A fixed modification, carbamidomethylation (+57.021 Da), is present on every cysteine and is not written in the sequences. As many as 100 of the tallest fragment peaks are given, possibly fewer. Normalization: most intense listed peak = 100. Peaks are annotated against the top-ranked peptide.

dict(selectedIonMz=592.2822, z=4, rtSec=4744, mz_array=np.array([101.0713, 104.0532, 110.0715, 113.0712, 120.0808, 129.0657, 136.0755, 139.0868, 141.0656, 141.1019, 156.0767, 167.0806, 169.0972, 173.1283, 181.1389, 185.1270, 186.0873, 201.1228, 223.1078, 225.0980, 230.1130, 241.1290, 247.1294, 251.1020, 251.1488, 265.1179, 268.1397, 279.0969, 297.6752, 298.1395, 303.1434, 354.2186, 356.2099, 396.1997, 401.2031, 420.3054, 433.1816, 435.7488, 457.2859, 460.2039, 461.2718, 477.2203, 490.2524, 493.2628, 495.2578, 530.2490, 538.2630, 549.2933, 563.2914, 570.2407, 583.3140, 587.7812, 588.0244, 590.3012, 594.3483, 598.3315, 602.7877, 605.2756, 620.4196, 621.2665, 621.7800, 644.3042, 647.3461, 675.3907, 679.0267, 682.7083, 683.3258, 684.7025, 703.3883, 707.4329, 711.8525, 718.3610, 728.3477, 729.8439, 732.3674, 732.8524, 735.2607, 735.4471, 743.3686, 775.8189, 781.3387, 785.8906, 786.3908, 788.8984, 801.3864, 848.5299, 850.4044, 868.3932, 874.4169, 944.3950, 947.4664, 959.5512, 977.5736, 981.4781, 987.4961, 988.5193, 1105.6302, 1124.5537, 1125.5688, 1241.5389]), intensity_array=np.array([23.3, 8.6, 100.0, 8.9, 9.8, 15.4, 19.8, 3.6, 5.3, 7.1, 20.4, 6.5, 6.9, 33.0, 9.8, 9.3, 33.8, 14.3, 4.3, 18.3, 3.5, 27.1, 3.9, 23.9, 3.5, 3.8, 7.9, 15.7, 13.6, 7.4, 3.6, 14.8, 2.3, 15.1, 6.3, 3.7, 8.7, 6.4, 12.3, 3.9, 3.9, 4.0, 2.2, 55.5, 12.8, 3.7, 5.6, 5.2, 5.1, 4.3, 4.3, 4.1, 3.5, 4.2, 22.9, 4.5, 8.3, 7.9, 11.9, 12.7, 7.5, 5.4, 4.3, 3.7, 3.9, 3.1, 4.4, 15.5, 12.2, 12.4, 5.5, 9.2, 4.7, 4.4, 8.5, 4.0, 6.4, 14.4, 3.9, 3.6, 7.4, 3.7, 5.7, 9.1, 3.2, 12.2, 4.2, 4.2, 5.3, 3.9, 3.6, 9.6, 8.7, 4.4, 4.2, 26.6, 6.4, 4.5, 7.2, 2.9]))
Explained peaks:
y1 156.0767
y4 433.1816
y5 570.2407
y8 781.3387
y9 944.3950
y12 1241.5389
y12++ 621.2665
y13+++ 460.2039
y15++ 775.8189
b2 268.1397
b3 396.1997
b4++ 247.1294
b5 590.3012
b6 703.3883
b9 988.5193
b10 1125.5688
b10++ 563.2914
b12++ 647.3461
b13++ 711.8525
b16++ 850.4044
b20+++ 683.3258
a6 675.3907
precursor-H2O++++ 587.7812
precursor-NH3++++ 588.0244
internal-PAE 298.1395
Imm-Q 101.0713
Imm-H 110.0715
Imm-Y 136.0755
Ranking: {"[Gln->pyro-Glu]-QRQPPLLGDHPAEYGGPHGGYH": "99%"}
Formula: C106H148N32O31 | Theoretical neutral mass: 2365.0988 Da | Error: +0.4 ppm | Protein: Heterogeneous nuclear ribonucleoprotein L (HNRNPL, P14866) | Protein positions: 304-325 | Taxon: Homo sapiens

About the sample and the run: The biological source of the sample is Homo sapiens. Recorded for this sample: material: cultured cells; method: SILAC triplex (light, medium, heavy), Q Exactive HCD DDA; mixed cell types: embryonic stem cells, embryonic stem cell-derived MSC, bone marrow-derived MSC; extract: chromatin-bound protein fraction; fraction: 8. Fragmentation type: HCD.